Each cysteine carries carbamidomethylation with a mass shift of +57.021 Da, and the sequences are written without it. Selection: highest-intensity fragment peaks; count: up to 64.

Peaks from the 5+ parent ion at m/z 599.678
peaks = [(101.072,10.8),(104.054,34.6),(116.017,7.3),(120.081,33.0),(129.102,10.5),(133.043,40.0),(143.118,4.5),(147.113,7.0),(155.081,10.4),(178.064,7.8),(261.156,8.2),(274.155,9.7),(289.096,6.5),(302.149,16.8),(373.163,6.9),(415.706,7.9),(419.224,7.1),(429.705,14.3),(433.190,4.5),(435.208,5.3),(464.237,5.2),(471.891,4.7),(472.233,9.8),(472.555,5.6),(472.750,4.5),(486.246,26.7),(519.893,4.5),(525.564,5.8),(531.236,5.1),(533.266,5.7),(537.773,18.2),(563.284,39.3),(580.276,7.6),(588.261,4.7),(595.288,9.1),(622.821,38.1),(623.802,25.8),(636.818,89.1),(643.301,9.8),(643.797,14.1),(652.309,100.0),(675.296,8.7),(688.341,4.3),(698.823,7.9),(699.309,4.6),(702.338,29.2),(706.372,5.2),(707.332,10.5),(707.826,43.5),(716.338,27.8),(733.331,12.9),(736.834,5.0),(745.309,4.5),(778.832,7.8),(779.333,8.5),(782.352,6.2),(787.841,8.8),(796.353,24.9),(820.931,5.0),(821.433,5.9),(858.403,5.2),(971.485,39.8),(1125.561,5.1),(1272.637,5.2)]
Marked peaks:
* 147.113 = y1 +K
* 261.156 = y3 +GG
* 419.224 = y5 +GT
* 533.266 = y6 +N
* 464.237 = y9^2 +TRH
* 537.773 = y10^2 +F
* 595.288 = y11^2 +D
* 623.802 = y12^2 +G
* 652.309 = y13^2 +G
* 435.208 = y13^3
* 716.338 = y14^2 +Q
* 796.353 = y15^2 +C
* 531.236 = y15^3
* 675.296 = y19^3
* 373.163 = b6^2
* 858.403 = b7 +I
* 429.705 = b7^2
* 971.485 = b8 +I
* 486.246 = b8^2
* 1125.561 = b10 +PG
* 563.284 = b10^2
* 1272.637 = b11 +F
* 636.818 = b11^2
* 702.338 = b12^2 +M
* 782.352 = b13^2 +C
* 129.102 = y1-H2O
* 643.301 = y13-H2O^2
* 643.797 = y13-NH3^2
* 707.332 = y14-H2O^2
* 707.826 = y14-NH3^2
* 787.841 = y15-NH3^2
* 155.081 = int. PG
* 289.096 = int. CQ
* 302.149 = int. PGF
* 433.190 = int. PGFM
* 104.054 = imm M
* 120.081 = imm F
* 133.043 = imm C(cam)
Candidates:
- GSCFHRIIPGFMCQGGDFTRHNGTGGK, near certain
Modifications: only the fixed ones
Molecular formula: C127H192N42O37S3
Share of listed intensity explained: 79%
Taxon: Homo sapiens
Stretches of unproven order: G1-R6, P9-G10, T19-H21, G23-T24

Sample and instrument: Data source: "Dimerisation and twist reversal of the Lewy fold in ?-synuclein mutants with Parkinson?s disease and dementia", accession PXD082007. The sample was sourced from Homo sapiens. Digestion enzyme: trypsin. Dissociation method: HCD.